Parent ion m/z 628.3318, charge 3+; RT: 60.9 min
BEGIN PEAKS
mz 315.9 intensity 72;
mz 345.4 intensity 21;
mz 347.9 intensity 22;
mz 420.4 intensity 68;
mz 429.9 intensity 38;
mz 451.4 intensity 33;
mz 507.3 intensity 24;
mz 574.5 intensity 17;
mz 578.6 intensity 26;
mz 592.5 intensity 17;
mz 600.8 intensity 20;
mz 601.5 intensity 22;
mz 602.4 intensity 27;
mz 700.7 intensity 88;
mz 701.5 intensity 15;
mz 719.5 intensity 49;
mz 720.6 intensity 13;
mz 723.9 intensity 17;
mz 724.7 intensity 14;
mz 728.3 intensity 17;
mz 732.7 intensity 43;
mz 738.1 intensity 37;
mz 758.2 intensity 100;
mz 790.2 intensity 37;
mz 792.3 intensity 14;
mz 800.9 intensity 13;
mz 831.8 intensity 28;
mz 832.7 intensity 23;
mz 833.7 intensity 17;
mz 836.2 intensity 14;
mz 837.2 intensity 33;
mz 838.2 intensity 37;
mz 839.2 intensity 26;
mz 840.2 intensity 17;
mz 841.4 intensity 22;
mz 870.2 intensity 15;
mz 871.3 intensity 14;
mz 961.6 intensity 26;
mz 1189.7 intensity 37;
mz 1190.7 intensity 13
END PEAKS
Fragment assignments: y5^2+ 347.9, b1 420.4, b2 507.3, a3 592.5, b3-H2O 602.4, b4 719.5, b4 M+1 720.6, y12^2+ 732.7, b10^2+ 738.1, b6 961.6, b8 1189.7, b8 M+1 1190.7
Plausible peptides: {"[iTRAQ8plex]-DSIVLELDREM[Oxidation]SR": 0.99}
Mods: an iTRAQ 8-plex tag on the N-terminus and oxidation on M11
Molecular formula: C71[13C]7H135N22[15N]O28S
Calculated mass: 1881.9773 Da
Share of listed intensity explained: 32%
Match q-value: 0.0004
Observed mass: 1881.974 Da

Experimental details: Sample source (organism): Rattus rattus. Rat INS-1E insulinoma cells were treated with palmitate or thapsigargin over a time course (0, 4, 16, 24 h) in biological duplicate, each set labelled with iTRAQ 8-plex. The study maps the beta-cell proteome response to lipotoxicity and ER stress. Sample details: material: INS-1E insulinoma cells; strain: INS-1E. The peptides come from proteins digested with trypsin. Instrument used: LTQ Orbitrap Velos. Fragmentation used: CID. Expect fragment mass errors of up to 0.5 m/z.